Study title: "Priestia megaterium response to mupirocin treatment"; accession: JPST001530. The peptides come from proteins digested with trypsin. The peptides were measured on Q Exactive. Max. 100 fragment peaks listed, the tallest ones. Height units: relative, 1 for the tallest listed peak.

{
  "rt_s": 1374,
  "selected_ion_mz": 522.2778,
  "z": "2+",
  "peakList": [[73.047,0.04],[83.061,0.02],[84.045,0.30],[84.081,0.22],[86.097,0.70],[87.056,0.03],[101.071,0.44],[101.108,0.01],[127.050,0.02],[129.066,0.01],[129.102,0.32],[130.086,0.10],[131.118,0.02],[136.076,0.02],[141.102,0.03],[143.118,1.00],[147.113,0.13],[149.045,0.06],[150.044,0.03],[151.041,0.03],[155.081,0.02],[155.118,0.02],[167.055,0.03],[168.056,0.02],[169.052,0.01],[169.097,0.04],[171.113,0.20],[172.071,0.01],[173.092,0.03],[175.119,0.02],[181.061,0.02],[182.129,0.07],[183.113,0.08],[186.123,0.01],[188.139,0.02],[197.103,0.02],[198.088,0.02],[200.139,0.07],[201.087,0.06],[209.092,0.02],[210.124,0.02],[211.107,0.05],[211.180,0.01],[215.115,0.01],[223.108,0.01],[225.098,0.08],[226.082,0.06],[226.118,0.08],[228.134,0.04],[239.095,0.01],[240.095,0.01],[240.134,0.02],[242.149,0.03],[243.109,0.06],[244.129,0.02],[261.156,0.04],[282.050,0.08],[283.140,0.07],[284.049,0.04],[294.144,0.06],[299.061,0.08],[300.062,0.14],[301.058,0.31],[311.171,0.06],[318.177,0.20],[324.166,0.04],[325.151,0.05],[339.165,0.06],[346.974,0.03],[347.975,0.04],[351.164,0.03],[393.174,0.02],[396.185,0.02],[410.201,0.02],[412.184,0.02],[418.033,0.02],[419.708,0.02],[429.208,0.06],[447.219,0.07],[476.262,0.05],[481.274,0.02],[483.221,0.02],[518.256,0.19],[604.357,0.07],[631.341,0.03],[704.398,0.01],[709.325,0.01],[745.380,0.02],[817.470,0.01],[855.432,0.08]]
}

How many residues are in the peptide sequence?
It has 10 residues.

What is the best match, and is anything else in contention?
GLQNIAEGNK
Confidence: 99%

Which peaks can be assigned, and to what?
mz,ion
147.113,y1
261.156,y2
318.177,y3
447.219,y4
518.256,y5
631.341,y6
745.380,y7
171.113,b2
129.102,y1-H2O
130.086,y1-NH3
244.129,y2-NH3
429.208,y4-H2O
855.432,y8-H2O
396.185,b4-NH3
143.118,a2
172.071,int GN
173.092,int AE-CO
200.139,int NI-CO
201.087,int AE
215.115,int QN-CO
228.134,int NI
242.149,int LQ
243.109,int QN
84.045,E-H2O immonium
84.081,K-NH3 immonium
86.097,L/I immonium
87.056,N immonium
101.071,Q immonium
101.108,K immonium

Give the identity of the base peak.
Ion: a2. m/z: 143.118. Corresponds to the first 2 residues (GL), charge 1+, minus CO.

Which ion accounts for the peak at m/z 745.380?
The ion at m/z 745.380 is y7, corresponding to the last 7 residues (NIAEGNK), charge 1+.

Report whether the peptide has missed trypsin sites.
No missed sites.